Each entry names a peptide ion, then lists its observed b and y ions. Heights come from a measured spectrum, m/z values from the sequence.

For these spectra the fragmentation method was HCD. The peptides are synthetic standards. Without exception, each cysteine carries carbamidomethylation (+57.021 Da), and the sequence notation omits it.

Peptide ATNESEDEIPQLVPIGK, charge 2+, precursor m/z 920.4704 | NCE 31
[147.113, 1.1] y1
[173.092, 1.2] b2
[204.134, 17.4] y2
[287.135, 2.6] b3
[317.218, 4.1] y3
[414.271, 100.0] y4
[416.178, 4.4] b4
[426.271, 0.4] y8^2
[503.210, 1.5] b5
[513.340, 8.7] y5
[626.424, 2.8] y6
[632.252, 1.3] b6
[747.279, 2.5] b7
[754.482, 0.6] y7
[777.406, 0.2] y14^2
[851.535, 33.0] y8
[876.322, 5.6] b8
[964.619, 3.6] y9
[989.406, 3.3] b9
[1086.459, 0.2] b10
[1093.662, 1.5] y10
[1208.688, 3.3] y11
[1214.517, 0.7] b11
[1327.601, 0.8] b12
[1337.731, 2.0] y12
[1424.763, 3.5] y13
[1426.670, 0.6] b13
[1553.806, 0.4] y14

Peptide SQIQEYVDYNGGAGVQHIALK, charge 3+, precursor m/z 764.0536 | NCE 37
[147.113, 14.8] y1
[216.098, 100.0] b2
[260.197, 7.6] y2
[329.182, 12.5] b3
[331.234, 16.8] y3
[444.318, 8.9] y4
[457.241, 1.6] b4
[525.806, 2.2] y11^2
[581.377, 12.4] y5
[586.283, 3.1] b5
[664.359, 2.6] y13^2
[709.436, 8.3] y6
[721.873, 1.8] y14^2
[749.346, 2.2] b6
[771.407, 1.5] y15^2
[808.504, 2.1] y7
[865.525, 10.8] y8
[936.562, 3.4] y9
[963.442, 1.1] b8
[993.584, 5.6] y10
[1050.605, 12.1] y11
[1164.648, 7.1] y12
[1327.712, 3.6] y13
[1442.739, 5.5] y14
[1541.807, 2.1] y15

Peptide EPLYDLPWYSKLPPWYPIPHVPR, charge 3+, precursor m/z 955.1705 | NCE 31
[175.119, 5.9] y1
[227.103, 6.8] b2
[254.653, 2.1] y4^2
[272.172, 16.0] y2
[303.180, 10.8] y5^2
[340.187, 4.4] b3
[371.240, 4.4] y3
[408.248, 3.2] y7^2
[489.780, 2.1] y8^2
[503.250, 2.9] b4
[508.299, 2.4] y4
[605.352, 43.9] y5
[618.277, 3.7] b5
[631.346, 6.5] y10^2
[679.872, 67.3] y11^2
[718.436, 4.5] y6
[731.361, 8.1] b6
[736.414, 1.7] y12^2
[800.462, 1.8] y13^2
[815.489, 78.1] y7
[850.440, 2.0] b14^2
[925.509, 3.1] y15^2
[978.552, 19.4] y8
[1014.493, 2.9] b8
[1067.075, 9.2] y17^2
[1123.617, 3.6] y18^2
[1164.631, 9.8] y9
[1261.684, 29.9] y10
[1262.662, 19.3] y20^2
[1358.737, 100.0] y11
[1471.821, 10.4] y12
[1505.767, 2.1] b12
[1686.948, 1.8] y14

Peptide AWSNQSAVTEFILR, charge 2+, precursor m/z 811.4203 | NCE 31
[175.119, 16.1] y1
[258.124, 41.8] b2
[288.203, 17.7] y2
[345.156, 9.8] b3
[401.287, 11.5] y3
[459.199, 6.3] b4
[548.355, 19.6] y4
[587.257, 10.0] b5
[677.398, 15.7] y5
[745.326, 2.4] b7
[778.446, 67.2] y6
[877.514, 52.7] y7
[948.551, 56.8] y8
[1035.583, 100.0] y9
[1163.642, 26.7] y10
[1277.685, 20.3] y11
[1364.717, 51.6] y12

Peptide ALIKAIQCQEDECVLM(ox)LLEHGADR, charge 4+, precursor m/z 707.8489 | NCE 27
[175.119, 16.7] y1
[185.128, 68.9] b2
[298.213, 18.4] b3
[369.747, 21.7] b7^2
[418.204, 9.2] y4
[426.307, 11.6] b4
[449.763, 19.3] b8^2
[477.236, 8.7] y12^3
[497.345, 13.8] b5
[529.258, 19.2] y9^2
[555.263, 12.3] y5
[578.313, 10.7] b10^2
[585.800, 58.7] y10^2
[610.429, 47.9] b6
[635.335, 39.6] y11^2
[635.827, 24.2] b11^2
[684.306, 16.2] y6
[697.636, 15.8] y17^3
[700.348, 8.8] b12^2
[715.350, 69.0] y12^2
[738.487, 54.2] b7
[779.871, 42.2] y13^2
[780.363, 37.0] b13^2
[797.390, 12.0] y7
[804.397, 13.4] b20^3
[823.404, 8.6] b21^3
[837.385, 100.0] y14^2
[844.394, 14.3] y21^3
[882.089, 41.9] y22^3
[898.518, 19.2] b8
[901.906, 78.5] y15^2
[910.474, 15.9] y8
[965.935, 10.9] y16^2
[1045.951, 16.5] y17^2

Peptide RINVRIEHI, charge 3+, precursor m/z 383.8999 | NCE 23
[132.102, 5.6] y1
[269.161, 1.2] y2
[270.192, 0.3] b2
[320.206, 1.0] b5^2
[376.748, 0.3] b6^2
[383.732, 2.8] y6^2
[384.235, 100.0] b3
[398.203, 0.2] y3
[441.269, 19.3] b7^2
[483.304, 0.2] b4
[497.296, 0.4] y8^2
[509.799, 44.5] b8^2
[511.287, 0.7] y4

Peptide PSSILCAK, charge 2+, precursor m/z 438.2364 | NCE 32
[147.113, 23.0] y1
[185.092, 30.0] b2
[218.150, 11.5] y2
[272.124, 6.4] b3
[378.181, 38.0] y3
[385.208, 4.2] b4
[491.265, 39.1] y4
[498.292, 2.4] b5
[604.349, 12.7] y5
[691.381, 58.6] y6
[729.360, 3.8] b7
[778.413, 100.0] y7

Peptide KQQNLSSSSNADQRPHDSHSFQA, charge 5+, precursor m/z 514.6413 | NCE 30
[218.114, 9.8] y2
[250.135, 8.0] b4^2
[306.677, 9.9] b5^2
[350.193, 14.7] b6^2
[385.219, 7.9] b3
[437.225, 7.5] b8^2
[499.262, 100.0] b4
[566.252, 10.0] y15^3
[589.273, 10.8] y5
[595.263, 24.2] y16^3
[612.346, 21.1] b5
[624.274, 43.1] y17^3
[653.284, 23.8] y18^3
[655.305, 26.6] y11^2
[676.305, 8.1] y6
[712.819, 13.7] y12^2
[748.337, 15.7] y13^2
[805.359, 18.9] y14^2
[848.875, 27.0] y15^2
[892.391, 25.7] y16^2

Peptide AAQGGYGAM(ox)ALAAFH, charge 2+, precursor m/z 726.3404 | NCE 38
[136.074, 37.9] imm Y
[143.081, 22.0] b2
[156.077, 100.0] y1
[271.140, 7.3] b3
[303.145, 43.1] y2
[328.162, 3.9] b4
[374.182, 25.7] y3
[385.183, 2.3] b5
[388.692, 1.0] y7^2
[424.210, 0.7] y8^2
[445.219, 26.2] y4
[534.253, 1.0] y10^2
[548.246, 0.7] b6
[558.303, 8.7] y5
[605.268, 0.7] b7
[629.341, 7.8] y6
[676.305, 0.6] b8
[776.376, 2.6] y7
[823.340, 0.3] b9
[847.413, 2.1] y8
[894.377, 0.3] b10
[904.435, 4.6] y9
[1067.498, 0.8] y10
[1124.519, 0.9] y11
[1181.541, 1.9] y12

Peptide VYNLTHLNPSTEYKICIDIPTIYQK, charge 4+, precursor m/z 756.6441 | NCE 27
[147.113, 7.7] y1
[263.139, 32.2] b2
[275.171, 7.7] y2
[375.213, 55.4] y6^2
[377.182, 11.0] b3
[431.755, 4.6] y7^2
[438.235, 12.5] y3
[478.253, 9.7] b8^2
[551.319, 7.1] y4
[570.296, 6.2] b10^2
[620.820, 3.8] b11^2
[652.366, 11.1] y5
[685.341, 6.5] b12^2
[690.359, 24.7] y17^3
[728.373, 7.4] b6
[728.373, 7.4] y18^3
[749.419, 100.0] y6
[811.754, 8.3] y20^3
[827.947, 10.4] y13^2
[841.457, 7.8] b7
[845.437, 15.6] y21^3
[862.503, 11.6] y7
[883.132, 7.0] y22^3
[892.469, 11.1] y14^2
[921.146, 64.0] y23^3
[942.992, 22.7] y15^2
[955.500, 36.4] b8
[967.477, 10.6] b16^2
[975.500, 37.1] y24^3
[977.530, 18.7] y8
[986.508, 9.3] y16^2
[1035.035, 29.5] y17^2
[1081.533, 36.7] b18^2
[1090.614, 7.7] y9
[1250.645, 10.2] y10
[1363.729, 6.5] y11

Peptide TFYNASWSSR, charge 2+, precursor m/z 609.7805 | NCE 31
[175.119, 4.1] y1
[249.123, 36.4] b2
[262.151, 2.8] y2
[349.183, 7.7] y3
[412.187, 2.8] b3
[485.723, 1.3] y8^2
[526.230, 1.0] b4
[535.262, 14.5] y4
[597.267, 2.5] b5
[622.294, 35.6] y5
[684.299, 0.4] b6
[693.331, 33.8] y6
[807.374, 56.0] y7
[970.438, 100.0] y8
[1117.506, 2.2] y9